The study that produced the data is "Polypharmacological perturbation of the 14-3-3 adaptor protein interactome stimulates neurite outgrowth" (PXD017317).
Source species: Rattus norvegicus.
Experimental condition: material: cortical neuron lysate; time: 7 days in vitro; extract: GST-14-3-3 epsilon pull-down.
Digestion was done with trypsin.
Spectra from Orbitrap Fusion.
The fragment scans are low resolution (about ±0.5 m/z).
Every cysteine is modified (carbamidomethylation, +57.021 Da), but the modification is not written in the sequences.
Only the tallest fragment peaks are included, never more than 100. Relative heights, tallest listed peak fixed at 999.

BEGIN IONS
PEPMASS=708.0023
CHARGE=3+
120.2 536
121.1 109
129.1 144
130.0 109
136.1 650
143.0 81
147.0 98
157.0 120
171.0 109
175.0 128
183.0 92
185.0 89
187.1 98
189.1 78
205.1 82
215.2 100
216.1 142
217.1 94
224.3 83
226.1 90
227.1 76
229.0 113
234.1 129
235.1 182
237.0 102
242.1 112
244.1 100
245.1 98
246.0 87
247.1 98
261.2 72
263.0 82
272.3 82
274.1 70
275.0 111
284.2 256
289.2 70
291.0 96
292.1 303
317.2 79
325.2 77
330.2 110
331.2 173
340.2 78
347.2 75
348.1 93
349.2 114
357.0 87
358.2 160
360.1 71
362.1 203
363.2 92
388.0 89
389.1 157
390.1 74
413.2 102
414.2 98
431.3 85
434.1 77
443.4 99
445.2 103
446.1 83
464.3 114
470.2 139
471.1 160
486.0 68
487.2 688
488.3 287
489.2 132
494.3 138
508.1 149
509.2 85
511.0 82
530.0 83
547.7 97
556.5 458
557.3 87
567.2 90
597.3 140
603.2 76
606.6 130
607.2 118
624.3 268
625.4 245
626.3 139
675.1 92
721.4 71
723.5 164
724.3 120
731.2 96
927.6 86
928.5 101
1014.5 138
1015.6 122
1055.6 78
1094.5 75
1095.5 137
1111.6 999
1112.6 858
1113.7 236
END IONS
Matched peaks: {"175.0": "y1 +R", "487.2": "y4 +PQS", "624.3": "y5 +H", "723.5": "y6 +V", "927.6": "y8 +GF", "1014.5": "y9 +S", "1111.6": "y10 +P", "556.5": "y10^2+", "1094.5": "y10-NH3", "358.2": "b5-H2O", "603.2": "b8-H2O", "234.1": "a3", "721.4": "a10", "120.2": "immonium F", "136.1": "immonium Y", "488.3": "y4 isotope", "1112.6": "y10 isotope"}
Leading candidate: GGFGGGGMGAYVPSGFVHPQSR - 90%
Modified residues: none
Chemical formula: C94H136N28O27S
Calculated mass: 2120.9850 Da
Precursor error: +0.0 ppm
Intensity explained: 38%
Bonds covered: 7 of 21
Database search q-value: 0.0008
Observed mass: 2120.985 Da